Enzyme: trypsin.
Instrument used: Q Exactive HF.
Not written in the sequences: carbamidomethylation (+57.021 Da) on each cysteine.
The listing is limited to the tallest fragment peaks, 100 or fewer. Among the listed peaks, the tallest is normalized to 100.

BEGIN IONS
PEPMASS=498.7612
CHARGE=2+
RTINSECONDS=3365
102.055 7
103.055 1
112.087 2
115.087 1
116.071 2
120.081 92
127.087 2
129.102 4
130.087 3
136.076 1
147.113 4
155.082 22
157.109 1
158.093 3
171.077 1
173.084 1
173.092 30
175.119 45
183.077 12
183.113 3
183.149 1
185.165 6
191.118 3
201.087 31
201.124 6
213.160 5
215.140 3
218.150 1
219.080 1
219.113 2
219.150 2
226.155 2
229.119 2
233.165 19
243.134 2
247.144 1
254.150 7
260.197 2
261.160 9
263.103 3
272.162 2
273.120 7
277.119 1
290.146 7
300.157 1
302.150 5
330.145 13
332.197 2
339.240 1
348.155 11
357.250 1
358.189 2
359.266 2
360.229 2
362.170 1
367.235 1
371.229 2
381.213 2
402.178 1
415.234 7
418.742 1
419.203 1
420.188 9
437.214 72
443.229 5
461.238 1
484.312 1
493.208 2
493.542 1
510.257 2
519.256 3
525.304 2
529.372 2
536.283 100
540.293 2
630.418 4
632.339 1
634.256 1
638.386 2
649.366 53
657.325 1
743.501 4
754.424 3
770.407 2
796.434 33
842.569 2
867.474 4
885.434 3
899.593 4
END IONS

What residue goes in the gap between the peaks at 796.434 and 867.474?
Here the gap is 71.040, a match for alanine (A) with its residue mass of 71.037.

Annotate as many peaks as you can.
175.119 y1 +R, 290.146 y2 +D, 437.214 y3 +F, 536.283 y4 +V, 649.366 y5 +L, 796.434 y6 +F, 867.474 y7 +A, 201.087 b2 +EA, 348.155 b3 +F, 461.238 b4 +L, 157.109 y1-H2O, 158.093 y1-NH3, 273.120 y2-NH3, 419.203 y3-H2O, 420.188 y3-NH3, 519.256 y4-NH3, 632.339 y5-NH3, 183.077 b2-H2O, 330.145 b3-H2O, 443.229 b4-H2O, 102.055 a1, 173.092 a2, 185.165 int. LV-CO, 191.118 int. AF-CO, 213.160 int. LV, 219.113 int. AF, 219.150 int. VF-CO, 233.165 int. FL-CO, 247.144 int. VF, 261.160 int. FL, 263.103 int. FD, 332.197 int. AFL, 360.229 int. FLV, 362.170 int. VFD, 112.087 R-NH3 immonium, 120.081 F immonium

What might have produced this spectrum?
EAFLVFDR
How sure: 99%

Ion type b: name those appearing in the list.
b2, b3 and b4.